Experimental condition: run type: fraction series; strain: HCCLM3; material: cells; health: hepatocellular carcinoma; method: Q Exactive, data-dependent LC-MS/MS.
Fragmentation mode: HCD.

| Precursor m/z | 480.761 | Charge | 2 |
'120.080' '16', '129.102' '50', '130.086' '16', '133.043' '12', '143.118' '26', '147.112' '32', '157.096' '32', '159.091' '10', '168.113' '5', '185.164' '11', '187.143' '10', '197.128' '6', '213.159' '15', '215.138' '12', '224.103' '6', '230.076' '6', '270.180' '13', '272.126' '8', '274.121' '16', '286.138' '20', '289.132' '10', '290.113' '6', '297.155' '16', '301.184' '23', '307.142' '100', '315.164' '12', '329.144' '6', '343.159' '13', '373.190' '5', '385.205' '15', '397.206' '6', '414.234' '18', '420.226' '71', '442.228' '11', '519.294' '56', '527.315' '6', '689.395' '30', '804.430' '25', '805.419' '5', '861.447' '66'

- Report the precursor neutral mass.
  959.507 Da, where the mass equals 2 times (m/z − 1.00728).

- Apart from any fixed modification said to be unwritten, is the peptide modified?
  Yep: carbamidomethylation on C8.

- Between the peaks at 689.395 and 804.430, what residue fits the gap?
  Spacing 115.035 -> aspartate (D), residue mass 115.027.

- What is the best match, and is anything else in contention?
  VGDGIVLC(cam)K
How sure: 99%

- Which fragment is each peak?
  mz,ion
307.142,y2
420.226,y3
861.447,y8
519.294,y4
129.102,a2
157.096,b2
147.112,y1
689.395,y6
804.430,y7
286.138,internal DGI
414.234,a5
274.121,internal LC(cam)
130.086,y1-NH3
213.159,internal IV
385.205,internal DGIV
270.180,internal GIV
343.159,internal GDGI
133.043,immonium C(cam)
442.228,b5
185.164,internal IV-CO
289.132,y2-H2O
272.126,b3
230.076,internal GDG
329.144,b4
290.113,y2-NH3
373.190,internal VLC(cam)